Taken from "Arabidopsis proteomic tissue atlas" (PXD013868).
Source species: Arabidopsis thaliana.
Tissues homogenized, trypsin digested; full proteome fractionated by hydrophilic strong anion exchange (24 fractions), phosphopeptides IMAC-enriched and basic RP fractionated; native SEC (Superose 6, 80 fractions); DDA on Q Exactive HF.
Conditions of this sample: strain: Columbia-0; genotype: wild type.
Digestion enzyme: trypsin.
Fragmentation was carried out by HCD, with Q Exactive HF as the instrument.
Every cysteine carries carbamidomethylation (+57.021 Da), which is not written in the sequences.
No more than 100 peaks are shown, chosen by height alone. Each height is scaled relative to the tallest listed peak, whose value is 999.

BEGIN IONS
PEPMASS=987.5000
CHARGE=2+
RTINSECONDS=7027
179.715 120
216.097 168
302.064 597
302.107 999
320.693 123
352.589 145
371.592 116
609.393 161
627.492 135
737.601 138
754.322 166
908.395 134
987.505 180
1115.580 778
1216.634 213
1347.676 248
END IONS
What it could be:
- LIDGEVMTPAQVAEELMK [weak]
Neutral mass: 1972.985 Da
Annotation: 1115.580 is y10, 1347.676 is y12, 1216.634 is y11, 987.505 is precursor^2